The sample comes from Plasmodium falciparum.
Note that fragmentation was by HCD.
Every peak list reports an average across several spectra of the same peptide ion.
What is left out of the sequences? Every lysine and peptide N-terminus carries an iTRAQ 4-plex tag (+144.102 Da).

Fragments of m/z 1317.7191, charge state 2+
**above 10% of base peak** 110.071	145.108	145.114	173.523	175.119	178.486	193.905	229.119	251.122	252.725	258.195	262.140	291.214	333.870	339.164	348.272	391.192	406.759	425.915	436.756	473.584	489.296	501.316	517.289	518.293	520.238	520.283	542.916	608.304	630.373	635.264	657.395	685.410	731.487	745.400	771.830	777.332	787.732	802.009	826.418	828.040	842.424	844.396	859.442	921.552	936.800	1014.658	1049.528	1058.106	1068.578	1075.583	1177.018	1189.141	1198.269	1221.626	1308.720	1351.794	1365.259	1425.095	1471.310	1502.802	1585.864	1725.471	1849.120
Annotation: y4 (520.238); b4 (501.316); y1 (175.119); tag ion (145.108); parent-H2O++ (1308.720); b1 (258.195); y19++ (1189.141); b7 (1014.658); y5 (635.264); y3 (391.192); y7 (777.332); y8 (1049.528); b16++ (1058.106)
Peptide call: LATALQKLEEAEKAADESER (good)
PTMs: only the fixed ones | Elemental formula: C104[13C]9H192N29[15N]3O39 | Intensity explained: 27% | Backbone bonds with an ion: 9 of 19 | Order not shown by the fragments: A2-A4, L5-K7, L8-E12, S18-E19